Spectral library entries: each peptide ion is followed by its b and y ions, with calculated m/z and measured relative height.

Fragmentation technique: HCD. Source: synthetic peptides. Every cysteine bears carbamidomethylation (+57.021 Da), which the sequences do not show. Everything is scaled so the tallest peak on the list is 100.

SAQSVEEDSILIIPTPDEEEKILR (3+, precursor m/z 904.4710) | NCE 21
<peaks>
159.076 [13] = b2
175.119 [2] = y1
287.135 [21] = b3
374.167 [17] = b4
401.287 [1] = y3
473.235 [20] = b5
529.382 [1] = y4
564.798 [12] = y9++
602.278 [6] = b6
615.322 [3] = y10++
663.849 [100] = y11++
720.391 [65] = y12++
731.321 [4] = b7
776.933 [19] = y13++
833.475 [28] = y14++
890.017 [6] = y15++
933.380 [2] = b9
933.533 [8] = y16++
991.046 [14] = y17++
1046.464 [5] = b10
1055.568 [22] = y18++
1120.089 [93] = y19++
1128.589 [5] = y9
1159.548 [11] = b11
1169.623 [25] = y20++
1213.139 [55] = y21++
1229.637 [2] = y10
1269.147 [3] = b23++
1272.632 [10] = b12
1277.168 [5] = y22++
1326.690 [39] = y11
1385.716 [5] = b13
1439.774 [7] = y12
1552.858 [2] = y13
1665.942 [1] = y14
</peaks>

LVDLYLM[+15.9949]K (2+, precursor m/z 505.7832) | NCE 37
<peaks>
147.113 [26] = y1
213.160 [44] = b2
294.148 [100] = y2
328.187 [41] = b3
407.232 [49] = y3
570.296 [35] = y4
683.380 [16] = y5
798.407 [35] = y6
897.475 [10] = y7
</peaks>

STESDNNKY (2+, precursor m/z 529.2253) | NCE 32
<peaks>
182.081 [100] = y1
189.087 [51] = b2
269.635 [8] = y4++
310.176 [20] = y2
538.262 [87] = y4
653.289 [17] = y5
740.321 [76] = y6
869.364 [63] = y7
</peaks>

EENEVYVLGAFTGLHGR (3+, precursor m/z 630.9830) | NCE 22
<peaks>
175.119 [1] = y1
232.140 [2] = y2
259.092 [7] = b2
320.680 [1] = y6++
369.199 [1] = y3
373.135 [2] = b3
394.214 [2] = y7++
429.733 [1] = y8++
458.243 [15] = y9++
482.283 [1] = y4
502.178 [2] = b4
514.785 [22] = y10++
539.305 [6] = y5
564.320 [25] = y11++
601.246 [3] = b5
640.353 [3] = y6
645.851 [100] = y12++
695.385 [39] = y13++
759.907 [10] = y14++
787.421 [4] = y7
816.928 [23] = y15++
858.458 [1] = y8
863.378 [1] = b7
881.450 [1] = y16++
915.480 [6] = y9
976.462 [1] = b8
1028.564 [3] = y10
</peaks>

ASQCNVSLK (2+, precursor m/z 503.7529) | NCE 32
<peaks>
147.113 [36] = y1
159.076 [20] = b2
260.197 [13] = y2
347.229 [56] = y3
424.718 [11] = y7++
446.297 [11] = y4
468.234 [13] = y8++
560.340 [27] = y5
720.371 [100] = y6
848.429 [32] = y7
935.461 [11] = y8
</peaks>

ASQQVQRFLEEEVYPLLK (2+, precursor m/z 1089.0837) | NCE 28
<peaks>
147.113 [7] = y1
260.197 [17] = y2
373.281 [2] = y3
470.334 [100] = y4
514.262 [3] = b5
594.312 [2] = b10++
633.397 [24] = y5
658.833 [7] = b11++
723.355 [41] = b12++
732.465 [8] = y6
772.889 [24] = b13++
798.422 [5] = b7
854.420 [12] = b14++
861.508 [6] = y7
902.947 [6] = b15++
945.490 [2] = b8
959.489 [6] = b16++
990.551 [6] = y8
1016.031 [5] = b17++
1058.574 [9] = b9
1119.593 [2] = y9
1187.617 [8] = b10
1316.659 [5] = b11
1445.702 [7] = b12
1544.770 [16] = b13
1707.834 [18] = b14
</peaks>

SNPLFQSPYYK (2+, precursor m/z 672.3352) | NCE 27
<peaks>
147.113 [4] = y1
202.082 [19] = b2
299.135 [9] = b3
310.176 [4] = y2
412.219 [6] = b4
466.729 [1] = y7++
473.239 [1] = y3
523.271 [1] = y8++
559.287 [2] = b5
570.292 [12] = y4
571.798 [100] = y9++
628.819 [1] = y10++
657.324 [15] = y5
687.346 [1] = b6
774.378 [1] = b7
785.383 [14] = y6
932.451 [39] = y7
1034.494 [1] = b9
1045.535 [9] = y8
1142.588 [19] = y9
1197.557 [1] = b10
</peaks>

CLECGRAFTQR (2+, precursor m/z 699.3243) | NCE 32
<peaks>
175.119 [100] = y1
274.122 [46] = b2
303.178 [12] = y2
403.165 [29] = b3
404.225 [14] = y3
418.230 [8] = y7++
498.246 [79] = y8++
551.294 [15] = y4
622.331 [38] = y5
776.318 [15] = b6
1095.471 [15] = b9
1223.530 [34] = b10
</peaks>

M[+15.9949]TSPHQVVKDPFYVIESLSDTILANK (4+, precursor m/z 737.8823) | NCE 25
<peaks>
147.113 [10] = y1
249.090 [5] = b2
261.156 [21] = y2
332.193 [30] = y3
431.237 [2] = y8++
445.277 [28] = y4
487.779 [3] = y9++
516.250 [8] = b13+++
531.295 [3] = y10++
549.273 [27] = b14+++
558.361 [10] = y5
570.279 [4] = b10++
586.968 [25] = b15+++
595.817 [4] = y11++
629.982 [20] = b16+++
652.359 [7] = y12++
658.992 [11] = b17+++
659.409 [11] = y6
692.340 [9] = b12++
725.698 [11] = b19+++
773.872 [27] = b13++
774.436 [35] = y7
783.425 [4] = y14++
797.361 [3] = b7
797.723 [8] = b21+++
823.406 [83] = b14++
861.468 [100] = y8
879.948 [30] = b15++
896.429 [10] = b8
944.469 [20] = b16++
974.552 [15] = y9
987.985 [16] = b17++
1061.584 [24] = y10
1190.626 [18] = y11
1303.710 [4] = y12
</peaks>

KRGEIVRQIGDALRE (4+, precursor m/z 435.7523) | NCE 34
<peaks>
143.105 [1] = b2++
148.060 [5] = y1
209.126 [4] = y3++
236.137 [4] = b4++
244.645 [7] = y4++
280.512 [2] = b7+++
285.203 [1] = b2
292.679 [3] = b5++
302.158 [2] = y5++
304.162 [45] = y2
323.198 [15] = b8+++
342.214 [2] = b6++
360.893 [3] = b9+++
379.900 [5] = b10+++
417.246 [93] = y3
418.242 [28] = b11+++
420.264 [26] = b7++
471.267 [9] = b4
484.293 [64] = b8++
488.283 [100] = y4
529.291 [28] = y9++
537.969 [13] = y14+++
540.835 [7] = b9++
569.346 [24] = b10++
578.825 [51] = y10++
584.352 [5] = b5
603.310 [66] = y5
626.860 [59] = b11++
635.367 [11] = y11++
660.331 [48] = y6
662.378 [7] = b12++
683.420 [2] = b6
699.889 [1] = y12++
728.399 [2] = y13++
773.415 [2] = y7
901.474 [1] = y8
</peaks>

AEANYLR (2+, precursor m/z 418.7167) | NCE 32
<peaks>
175.119 [21] = y1
201.087 [38] = b2
272.124 [2] = b3
283.158 [1] = y4++
288.203 [11] = y2
318.677 [1] = y5++
386.167 [1] = b4
451.266 [13] = y3
565.309 [25] = y4
636.346 [100] = y5
765.389 [11] = y6
</peaks>